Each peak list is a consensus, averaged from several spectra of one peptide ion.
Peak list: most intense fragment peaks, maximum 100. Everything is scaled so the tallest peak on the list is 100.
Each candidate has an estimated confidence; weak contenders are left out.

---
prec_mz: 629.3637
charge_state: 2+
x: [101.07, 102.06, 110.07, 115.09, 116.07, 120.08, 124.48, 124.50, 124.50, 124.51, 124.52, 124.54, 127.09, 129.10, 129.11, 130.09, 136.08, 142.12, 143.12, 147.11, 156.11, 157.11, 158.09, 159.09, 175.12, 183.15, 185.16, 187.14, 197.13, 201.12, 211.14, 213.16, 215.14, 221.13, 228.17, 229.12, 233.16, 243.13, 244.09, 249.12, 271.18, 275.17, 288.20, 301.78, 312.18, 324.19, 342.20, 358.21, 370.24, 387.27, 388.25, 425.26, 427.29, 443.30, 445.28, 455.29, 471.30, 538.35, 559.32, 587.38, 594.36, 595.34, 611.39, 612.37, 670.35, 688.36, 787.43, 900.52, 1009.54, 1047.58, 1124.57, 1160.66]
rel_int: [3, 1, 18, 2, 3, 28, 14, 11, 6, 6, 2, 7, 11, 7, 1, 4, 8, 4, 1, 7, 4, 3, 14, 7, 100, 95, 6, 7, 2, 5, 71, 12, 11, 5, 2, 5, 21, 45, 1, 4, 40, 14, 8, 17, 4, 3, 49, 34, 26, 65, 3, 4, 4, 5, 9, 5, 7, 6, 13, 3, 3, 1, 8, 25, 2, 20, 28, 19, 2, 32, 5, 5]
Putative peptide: PLFIVENGLGAK (50%); or PLFLVENGLGAK (50%)
The I/L forms fit the peaks equally well.
Identified fragments, taking the likeliest candidate:
y1: 147.11
y3: 275.17
y4: 388.25
y5: 445.28
y6: 559.32
y7: 688.36
y8: 787.43
y9: 900.52
y10: 1047.58
y11: 1160.66
b2: 211.14
b3: 358.21
b4: 471.30
y1-H2O: 129.10
y1-NH3: 130.09
y2-NH3: 201.12
y4-H2O: 370.24
y7-H2O: 670.35
a2: 183.15
a4: 443.30
internal-IVE-H2O: 324.19
internal-IVE: 342.20
Imm-E: 102.06
Imm-F: 120.08

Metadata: The sample under study is from Escherichia coli. Precursors were fragmented using HCD.